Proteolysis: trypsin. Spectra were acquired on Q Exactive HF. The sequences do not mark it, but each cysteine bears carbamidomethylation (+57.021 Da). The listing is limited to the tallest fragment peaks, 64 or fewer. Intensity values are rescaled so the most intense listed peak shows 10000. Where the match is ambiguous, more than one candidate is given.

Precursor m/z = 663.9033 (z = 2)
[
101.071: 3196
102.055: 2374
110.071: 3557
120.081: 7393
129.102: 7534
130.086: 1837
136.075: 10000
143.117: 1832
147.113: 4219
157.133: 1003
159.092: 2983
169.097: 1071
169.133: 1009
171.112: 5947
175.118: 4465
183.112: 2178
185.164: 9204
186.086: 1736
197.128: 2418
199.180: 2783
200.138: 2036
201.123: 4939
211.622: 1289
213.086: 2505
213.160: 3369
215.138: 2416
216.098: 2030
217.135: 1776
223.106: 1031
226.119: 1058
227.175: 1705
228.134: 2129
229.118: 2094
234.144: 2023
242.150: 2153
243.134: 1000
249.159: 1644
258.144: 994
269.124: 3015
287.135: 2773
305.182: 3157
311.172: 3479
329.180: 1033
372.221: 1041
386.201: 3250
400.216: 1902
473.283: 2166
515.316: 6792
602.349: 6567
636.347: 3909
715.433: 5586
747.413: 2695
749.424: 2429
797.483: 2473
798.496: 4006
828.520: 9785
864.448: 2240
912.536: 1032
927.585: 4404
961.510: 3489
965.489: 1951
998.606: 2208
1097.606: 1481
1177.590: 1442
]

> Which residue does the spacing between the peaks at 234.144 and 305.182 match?
Here the gap is 71.038, a match for alanine (A) with its residue mass of 71.037.

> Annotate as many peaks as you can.
y8+ 828.52, y1-H2O+ 129.10, y5+ 515.32, y6+ 602.35, b2+ 171.11, y7+ 715.43, y9+ 927.59, y1+ 147.11, b4-H2O+ 311.17, y3+ 305.18, GASA internal 287.14, b3+ 242.15, GAS internal 216.10, y2+ 234.14, b5+ 400.22, y1-NH3+ 130.09, a2+ 143.12, a5+ 372.22, b4+ 329.18, SAV internal 258.14

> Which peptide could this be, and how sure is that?
IGASAVILSPIASK 99%
Another precursor seems to contribute: VINLDKESEPDIYNAIR [z=3] - y1+ 175.12, b2+ 213.16, y4+ 473.28, y5+ 636.35, y6+ 749.42, y8+ 961.51